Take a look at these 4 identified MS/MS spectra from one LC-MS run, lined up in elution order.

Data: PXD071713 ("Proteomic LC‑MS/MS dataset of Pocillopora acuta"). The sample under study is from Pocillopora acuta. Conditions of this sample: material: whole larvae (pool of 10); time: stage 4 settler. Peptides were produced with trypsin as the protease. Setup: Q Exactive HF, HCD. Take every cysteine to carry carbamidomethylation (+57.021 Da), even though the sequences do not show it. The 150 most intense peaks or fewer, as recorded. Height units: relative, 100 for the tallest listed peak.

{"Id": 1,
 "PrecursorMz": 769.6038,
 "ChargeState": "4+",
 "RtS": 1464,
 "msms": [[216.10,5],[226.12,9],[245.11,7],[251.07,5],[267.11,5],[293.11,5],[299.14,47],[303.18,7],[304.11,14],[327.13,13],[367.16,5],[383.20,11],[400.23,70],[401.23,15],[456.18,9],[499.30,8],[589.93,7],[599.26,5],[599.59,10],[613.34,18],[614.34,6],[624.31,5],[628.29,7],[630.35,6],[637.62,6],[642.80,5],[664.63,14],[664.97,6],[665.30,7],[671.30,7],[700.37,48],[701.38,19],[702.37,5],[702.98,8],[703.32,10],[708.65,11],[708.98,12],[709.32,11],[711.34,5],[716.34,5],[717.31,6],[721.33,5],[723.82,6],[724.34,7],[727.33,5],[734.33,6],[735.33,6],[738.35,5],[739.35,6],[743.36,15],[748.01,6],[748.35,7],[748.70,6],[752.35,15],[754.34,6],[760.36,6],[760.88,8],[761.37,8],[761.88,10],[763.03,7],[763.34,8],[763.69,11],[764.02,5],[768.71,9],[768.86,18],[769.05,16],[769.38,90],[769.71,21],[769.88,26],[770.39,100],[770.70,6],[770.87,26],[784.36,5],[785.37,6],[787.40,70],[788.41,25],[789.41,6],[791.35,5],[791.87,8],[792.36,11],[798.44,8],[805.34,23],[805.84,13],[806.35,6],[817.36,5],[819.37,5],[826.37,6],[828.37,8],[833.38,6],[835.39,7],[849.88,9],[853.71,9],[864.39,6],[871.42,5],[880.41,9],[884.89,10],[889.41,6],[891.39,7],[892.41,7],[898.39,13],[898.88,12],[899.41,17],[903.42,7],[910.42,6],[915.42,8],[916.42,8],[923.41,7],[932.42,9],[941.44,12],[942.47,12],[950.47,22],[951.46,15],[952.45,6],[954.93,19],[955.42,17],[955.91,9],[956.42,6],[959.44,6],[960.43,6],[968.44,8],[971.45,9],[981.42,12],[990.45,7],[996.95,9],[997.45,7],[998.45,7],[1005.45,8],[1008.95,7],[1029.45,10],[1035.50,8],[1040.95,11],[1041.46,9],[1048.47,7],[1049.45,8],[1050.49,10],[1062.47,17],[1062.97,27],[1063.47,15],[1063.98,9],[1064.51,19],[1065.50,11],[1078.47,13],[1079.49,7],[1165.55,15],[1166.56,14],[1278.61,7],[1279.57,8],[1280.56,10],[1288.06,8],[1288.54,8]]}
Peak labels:
303.18  y2 +QR
400.23  y3 +P
499.30  y4 +V
613.34  y5 +N
700.37  y6 +S
787.40  y7 +S
950.47  y8 +Y
1064.51  y9 +N
1165.55  y10 +T
916.42  y22+++
327.13  b2 +YY
456.18  b3 +E
941.44  b7
1078.47  b8 +H
805.34  b12++
898.39  b13++ +W
599.26  b13+++
954.93  b14++ +L
1005.45  b15++ +T
1062.47  b16++ +N
708.65  b16+++
1288.06  b20++
383.20  y3-NH3
724.34  y12-NH3++
923.41  b7-H2O
996.95  b15-NH3++
299.14  a2
1050.49  a8
216.10  TN internal
226.12  PQ internal
267.11  EH internal
293.11  YE internal
401.23  y3 iso1
599.59  b13+++ iso1
614.34  y5 iso1
701.38  y6 iso1
708.98  b16+++ iso1
788.41  y7 iso1
789.41  y7 iso2
805.84  b12++ iso1
806.35  b12++ iso2
955.42  b14++ iso1
997.45  b15-NH3++ iso1
1062.97  b16++ iso1
1063.47  b16++ iso2
1063.98  b16++ iso3
1065.50  y9 iso1
1166.56  y10 iso1
Proposed peptide: YYELDKEHPHCHWLTNYSSNVPQR with an M+2 precursor
Confidence in the match: 98%
Next best: none

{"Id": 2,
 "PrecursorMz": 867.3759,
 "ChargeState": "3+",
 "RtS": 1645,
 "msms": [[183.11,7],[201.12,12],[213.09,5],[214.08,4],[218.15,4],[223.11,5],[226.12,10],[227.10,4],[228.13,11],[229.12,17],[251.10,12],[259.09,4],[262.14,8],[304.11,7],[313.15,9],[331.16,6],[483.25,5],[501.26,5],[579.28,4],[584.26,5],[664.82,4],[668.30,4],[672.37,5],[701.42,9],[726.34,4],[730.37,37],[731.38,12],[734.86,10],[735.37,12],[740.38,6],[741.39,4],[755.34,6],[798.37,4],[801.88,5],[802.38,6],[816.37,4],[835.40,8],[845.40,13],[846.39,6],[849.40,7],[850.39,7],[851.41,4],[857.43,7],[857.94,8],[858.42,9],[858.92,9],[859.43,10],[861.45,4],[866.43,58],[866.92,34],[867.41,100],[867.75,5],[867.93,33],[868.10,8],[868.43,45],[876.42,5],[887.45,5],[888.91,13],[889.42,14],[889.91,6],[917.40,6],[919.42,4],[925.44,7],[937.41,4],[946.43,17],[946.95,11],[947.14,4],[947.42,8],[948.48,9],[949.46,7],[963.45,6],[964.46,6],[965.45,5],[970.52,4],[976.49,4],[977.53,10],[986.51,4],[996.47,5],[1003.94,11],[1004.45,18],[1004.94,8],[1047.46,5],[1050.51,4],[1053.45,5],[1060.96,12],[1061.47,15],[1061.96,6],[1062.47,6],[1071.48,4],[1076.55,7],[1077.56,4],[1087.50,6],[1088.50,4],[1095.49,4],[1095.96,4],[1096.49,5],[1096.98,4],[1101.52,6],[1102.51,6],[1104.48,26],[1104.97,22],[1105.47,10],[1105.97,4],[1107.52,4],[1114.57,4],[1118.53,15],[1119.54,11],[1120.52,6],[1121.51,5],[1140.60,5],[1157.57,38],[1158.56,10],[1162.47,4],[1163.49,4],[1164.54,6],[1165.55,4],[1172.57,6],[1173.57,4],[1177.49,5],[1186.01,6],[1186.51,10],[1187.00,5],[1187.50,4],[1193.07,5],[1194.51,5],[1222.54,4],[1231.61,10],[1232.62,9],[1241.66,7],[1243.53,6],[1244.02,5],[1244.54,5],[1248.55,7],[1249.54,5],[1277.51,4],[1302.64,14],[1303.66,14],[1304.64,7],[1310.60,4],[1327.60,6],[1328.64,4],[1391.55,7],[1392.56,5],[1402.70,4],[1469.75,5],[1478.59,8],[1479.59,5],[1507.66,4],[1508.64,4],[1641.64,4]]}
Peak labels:
262.14  y2 +DK
730.37  y7
845.40  y8 +D
501.26  y9++ +R
1327.60  y11 +YY
801.88  y13++ +FQ
888.91  y15++ +SS
946.43  y16++ +D
1003.94  y17++ +D
1060.96  y18++ +N
1104.48  y19++ +S
1186.01  y20++ +Y
1243.53  y21++ +D
229.12  b2 +LD
1310.60  y11-NH3
937.41  y16-H2O++
1095.49  y19-H2O++
1095.96  y19-NH3++
1177.49  y20-NH3++
201.12  a2
731.38  y7 iso1
802.38  y13++ iso1
846.39  y8 iso1
889.42  y15++ iso1
889.91  y15++ iso2
1004.45  y17++ iso1
1061.47  y18++ iso1
1061.96  y18++ iso2
1062.47  y18++ iso3
1104.97  y19++ iso1
1105.47  y19++ iso2
1105.97  y19++ iso3
1186.51  y20++ iso1
Proposed peptide: LDYSNDDSSFQYYRDPGSNIDK with an M+1 precursor
Confidence in the match: 99%
Next best: none

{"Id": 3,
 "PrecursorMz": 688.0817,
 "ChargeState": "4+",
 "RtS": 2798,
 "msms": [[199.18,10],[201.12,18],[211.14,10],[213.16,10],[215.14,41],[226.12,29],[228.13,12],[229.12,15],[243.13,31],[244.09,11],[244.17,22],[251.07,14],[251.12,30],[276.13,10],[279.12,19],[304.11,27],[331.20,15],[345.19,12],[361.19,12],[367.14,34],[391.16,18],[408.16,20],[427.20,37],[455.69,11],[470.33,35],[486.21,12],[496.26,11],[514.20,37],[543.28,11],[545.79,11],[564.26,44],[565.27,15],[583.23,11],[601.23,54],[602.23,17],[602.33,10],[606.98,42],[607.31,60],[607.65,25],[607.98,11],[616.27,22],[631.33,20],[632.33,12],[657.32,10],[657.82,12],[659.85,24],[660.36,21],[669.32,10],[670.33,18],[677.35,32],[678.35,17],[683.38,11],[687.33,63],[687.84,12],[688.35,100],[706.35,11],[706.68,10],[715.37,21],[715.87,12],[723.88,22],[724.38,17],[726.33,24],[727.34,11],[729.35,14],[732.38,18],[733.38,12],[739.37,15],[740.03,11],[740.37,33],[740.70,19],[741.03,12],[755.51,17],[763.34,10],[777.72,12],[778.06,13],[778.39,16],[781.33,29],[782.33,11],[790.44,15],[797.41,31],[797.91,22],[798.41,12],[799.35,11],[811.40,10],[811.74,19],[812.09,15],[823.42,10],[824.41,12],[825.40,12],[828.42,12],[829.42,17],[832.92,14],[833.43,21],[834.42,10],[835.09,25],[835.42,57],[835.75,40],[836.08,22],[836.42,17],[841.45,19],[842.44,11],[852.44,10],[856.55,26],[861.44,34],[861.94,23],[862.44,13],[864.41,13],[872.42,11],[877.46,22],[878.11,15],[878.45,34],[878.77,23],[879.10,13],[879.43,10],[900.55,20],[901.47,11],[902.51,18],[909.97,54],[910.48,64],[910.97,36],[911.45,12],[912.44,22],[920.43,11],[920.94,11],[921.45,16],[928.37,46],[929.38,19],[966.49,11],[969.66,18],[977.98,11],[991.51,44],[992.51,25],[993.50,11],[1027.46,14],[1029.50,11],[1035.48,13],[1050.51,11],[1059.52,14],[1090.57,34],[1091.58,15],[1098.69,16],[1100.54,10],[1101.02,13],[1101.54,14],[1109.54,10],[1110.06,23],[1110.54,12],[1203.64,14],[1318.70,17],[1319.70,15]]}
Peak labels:
427.20  y3 +HDR
564.26  y4 +H
677.35  y5 +L
790.44  y6 +L
877.46  y7 +S
991.51  y8 +N
496.26  y8++
1090.57  y9 +V
545.79  y9++
1203.64  y10 +I
602.33  y10++
1318.70  y11 +D
659.85  y11++
723.88  y12++ +Q
797.41  y13++ +F
832.92  y14++ +A
861.44  y15++ +G
909.97  y16++ +P
606.98  y16+++
367.14  b3 +DNH
514.20  b4 +F
601.23  b5 +S
799.35  b7 +PT
928.37  b8 +E
1035.48  b19++
715.37  y12-NH3++
824.41  y14-NH3++
852.44  y15-H2O++
901.47  y16-NH3++
583.23  b5-H2O
781.33  b7-H2O
391.16  b7-H2O++
455.69  b8-H2O++
687.33  p++++
226.12  PGA internal
276.13  GAF internal
602.23  b5 iso1
607.31  y16+++ iso1
607.65  y16+++ iso2
607.98  y16+++ iso3
678.35  y5 iso1
715.87  y12-NH3++ iso1
724.38  y12++ iso1
782.33  b7-H2O iso1
797.91  y13++ iso1
798.41  y13++ iso2
833.43  y14++ iso1
861.94  y15++ iso1
862.44  y15++ iso2
929.38  b8 iso1
992.51  y8 iso1
993.50  y8 iso2
1319.70  y11 iso1
Proposed peptide: DNHFSPTEPGAFQDIVNSLLHHDR with an M+3 precursor
Confidence in the match: 99%
Next best: none

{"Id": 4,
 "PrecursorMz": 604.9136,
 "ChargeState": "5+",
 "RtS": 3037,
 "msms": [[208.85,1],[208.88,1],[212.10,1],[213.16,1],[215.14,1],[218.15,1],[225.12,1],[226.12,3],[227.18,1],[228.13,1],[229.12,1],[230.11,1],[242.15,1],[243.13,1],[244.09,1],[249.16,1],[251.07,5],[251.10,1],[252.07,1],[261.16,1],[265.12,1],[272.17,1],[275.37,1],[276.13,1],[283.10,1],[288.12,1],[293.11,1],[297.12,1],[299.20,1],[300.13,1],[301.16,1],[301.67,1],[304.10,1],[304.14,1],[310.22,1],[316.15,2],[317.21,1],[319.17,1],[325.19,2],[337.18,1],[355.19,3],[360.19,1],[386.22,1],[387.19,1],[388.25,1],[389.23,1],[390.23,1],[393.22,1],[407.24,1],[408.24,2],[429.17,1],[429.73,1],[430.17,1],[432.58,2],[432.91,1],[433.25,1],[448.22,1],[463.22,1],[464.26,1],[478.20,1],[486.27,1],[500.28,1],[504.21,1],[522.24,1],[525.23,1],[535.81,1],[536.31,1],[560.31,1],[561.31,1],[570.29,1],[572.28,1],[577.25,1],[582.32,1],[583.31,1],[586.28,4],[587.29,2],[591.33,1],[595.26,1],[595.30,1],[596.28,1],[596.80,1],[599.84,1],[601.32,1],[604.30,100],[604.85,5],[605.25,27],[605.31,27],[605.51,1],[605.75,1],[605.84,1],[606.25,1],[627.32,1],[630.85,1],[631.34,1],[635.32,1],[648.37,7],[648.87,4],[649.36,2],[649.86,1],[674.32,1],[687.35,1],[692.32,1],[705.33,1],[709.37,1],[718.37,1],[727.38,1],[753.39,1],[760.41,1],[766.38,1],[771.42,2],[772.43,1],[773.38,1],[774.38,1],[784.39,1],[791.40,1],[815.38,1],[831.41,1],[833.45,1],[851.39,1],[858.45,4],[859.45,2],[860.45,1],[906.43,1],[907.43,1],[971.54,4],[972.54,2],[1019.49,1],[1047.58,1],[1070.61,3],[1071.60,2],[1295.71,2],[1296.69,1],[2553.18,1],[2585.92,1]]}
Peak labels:
393.22  y3 +FAR
464.26  y4 +A
601.32  y5 +H
771.42  y7 +GL
386.22  y7++
858.45  y8 +S
429.73  y8++
971.54  y9 +I
486.27  y9++
1070.61  y10 +V
535.81  y10++
599.84  y11++ +Q
1295.71  y12 +P
648.37  y12++
432.58  y12+++
316.15  b3 +SDI
463.22  b4 +F
692.32  b6 +QT
791.40  b7 +V
906.43  b8 +D
591.33  y11-NH3++
674.32  b6-H2O
773.38  b7-H2O
300.13  GQN internal
325.19  NIP internal
429.17  EGQN internal
478.20  YEGQ internal
582.32  PQVISG internal
432.91  y12+++ iso1
433.25  y12+++ iso2
536.31  y10++ iso1
648.87  y12++ iso1
649.36  y12++ iso2
649.86  y12++ iso3
774.38  b7-H2O iso1
859.45  y8 iso1
860.45  y8 iso2
907.43  b8 iso1
972.54  y9 iso1
1071.60  y10 iso1
Proposed peptide: SDIFQTVDLYEGQNIPQVISGLHAFAR with an M+2 precursor
Confidence in the match: 95%
Next best: none